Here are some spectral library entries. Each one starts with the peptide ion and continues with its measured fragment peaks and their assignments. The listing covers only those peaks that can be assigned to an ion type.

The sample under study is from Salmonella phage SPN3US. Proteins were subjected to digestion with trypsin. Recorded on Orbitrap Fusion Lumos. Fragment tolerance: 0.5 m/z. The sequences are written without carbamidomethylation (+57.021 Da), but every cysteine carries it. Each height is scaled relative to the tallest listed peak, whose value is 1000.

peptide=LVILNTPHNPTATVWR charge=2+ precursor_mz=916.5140
(110.13, 283) <imm. H>
(158.94, 133) <imm. W>
(175.08, 250) <y(1)>
(185.16, 394) <a(2)>
(213.16, 1000) <b(2)>
(326.29, 525) <b(3)>
(411.25, 132) <a(4)>
(442.24, 153) <y(3)-H2O>
(460.21, 238) <y(3)>
(541.41, 171) <y(9)++ or b(10)-H2O++>
(640.47, 118) <y(11)++>
(697.60, 134) <y(12)++>
(830.38, 557) <y(7)>
(944.41, 325) <y(8)>
(945.45, 251) <y(8) M+1>
(1178.54, 454) <y(10)>
Conf.: 99%

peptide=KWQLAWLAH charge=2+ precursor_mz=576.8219
(110.19, 490) <imm. H>
(156.06, 1000) <y(1)>
(159.09, 415) <imm. W>
(227.18, 494) <y(2)>
(298.14, 236) <b(2)-NH3>
(315.14, 219) <b(2)>
(340.28, 197) <y(3)>
(526.26, 146) <y(4)>
(597.36, 151) <y(5)>
(627.35, 127) <b(5)>
(710.34, 139) <y(6)>
(838.38, 130) <y(7)>
(1024.51, 104) <y(8)>
Conf.: 99%

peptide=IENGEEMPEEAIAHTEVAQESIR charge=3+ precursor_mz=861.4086
(110.17, 402) <imm. H>
(175.12, 511) <y(1)>
(215.16, 820) <a(2)>
(243.16, 764) <b(2)>
(288.23, 271) <y(2)>
(375.20, 272) <y(3)>
(585.37, 225) <y(10)++>
(703.45, 346) <y(6)>
(802.43, 228) <y(7)>
(890.69, 1000) <y(16)++ or b(16)++>
(931.45, 238) <y(8)>
(956.47, 200) <y(17)++>
(1032.44, 565) <y(9)>
(1033.47, 284) <y(9) M+1>
(1169.54, 439) <y(10)>
(1240.57, 460) <y(11)>
(1241.54, 345) <y(11) M+1>
Conf.: 99%

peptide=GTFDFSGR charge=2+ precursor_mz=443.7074
(120.08, 1000) <imm. F>
(131.10, 234) <a(2)>
(141.15, 72) <b(2)-H2O>
(157.09, 83) <y(1)-H2O>
(159.05, 149) <b(2)>
(175.13, 195) <y(1)>
(232.13, 91) <y(2)>
(288.17, 118) <b(3)-H2O>
(302.12, 68) <y(3)-NH3>
(319.21, 219) <y(3)>
(434.57, 89) <precursor-H2O++>
(466.17, 686) <y(4)>
(467.17, 72) <y(4) M+1>
(581.20, 672) <y(5)>
(728.24, 396) <y(6)>
Conf.: 99%